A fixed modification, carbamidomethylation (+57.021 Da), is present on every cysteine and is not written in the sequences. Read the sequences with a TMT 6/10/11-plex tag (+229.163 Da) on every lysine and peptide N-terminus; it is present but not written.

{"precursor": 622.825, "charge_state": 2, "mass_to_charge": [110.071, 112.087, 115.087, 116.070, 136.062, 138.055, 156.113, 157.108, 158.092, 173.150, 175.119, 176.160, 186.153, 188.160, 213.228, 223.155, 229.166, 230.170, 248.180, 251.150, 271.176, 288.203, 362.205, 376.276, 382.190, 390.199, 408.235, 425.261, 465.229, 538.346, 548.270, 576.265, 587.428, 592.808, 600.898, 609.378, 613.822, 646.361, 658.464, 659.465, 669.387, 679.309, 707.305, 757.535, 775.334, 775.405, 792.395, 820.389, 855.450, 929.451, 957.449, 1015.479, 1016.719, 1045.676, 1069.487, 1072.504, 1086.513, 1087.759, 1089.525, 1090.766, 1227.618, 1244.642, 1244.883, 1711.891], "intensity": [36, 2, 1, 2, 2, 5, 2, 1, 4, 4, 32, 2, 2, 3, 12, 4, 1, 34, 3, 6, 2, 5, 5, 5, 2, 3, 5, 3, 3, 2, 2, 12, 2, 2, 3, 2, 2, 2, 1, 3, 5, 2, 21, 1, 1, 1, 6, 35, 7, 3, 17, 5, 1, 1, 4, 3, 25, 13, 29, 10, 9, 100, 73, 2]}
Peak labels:
m/z 110.071: immonium H
m/z 112.087: immonium R-NH3
m/z 157.108: y1-H2O
m/z 158.092: y1-NH3
m/z 175.119: y1
m/z 230.170: cleaved tag
m/z 271.176: y2-NH3
m/z 288.203: y2
m/z 362.205: a1
m/z 382.190: int MLH
m/z 390.199: b1
m/z 408.235: y3-NH3
m/z 425.261: y3
m/z 538.346: y4
m/z 548.270: a3
m/z 576.265: b3
m/z 613.822: prec-H2O++
m/z 669.387: y5
m/z 679.309: a4
m/z 707.305: b4
m/z 792.395: a5
m/z 820.389: b5
m/z 855.450: y7
m/z 929.451: a6
m/z 957.449: b6
m/z 1244.642: prec
Best hit: CGEMLHIR
P(correct): 99%
Could also be: nothing close
Modifications: only the fixed ones
Formula: C49[13C]4H90N15[15N]O14S2
Calculated mass: 1243.6368 Da
Share of listed intensity explained: 58%
Bond coverage: 6 of 7
From protein: Aquaporin-3 (AQP3, Q92482)
Protein positions: 11-18
Protein's organism: Homo sapiens
Order not fixed by the main ion series: G2-E3

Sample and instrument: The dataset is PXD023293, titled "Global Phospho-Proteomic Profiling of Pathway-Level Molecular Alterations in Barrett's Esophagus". Taxon: Homo sapiens. Conditions of this sample: material: esophageal biopsy; multiplexed: Barrett's esophagus, paired adjacent normal and non-Barrett's control biopsies. The proteins underwent trypsin digestion. Data were collected on Q Exactive HF-X. Charge deconvolution was applied to those fragments whose charge was readable.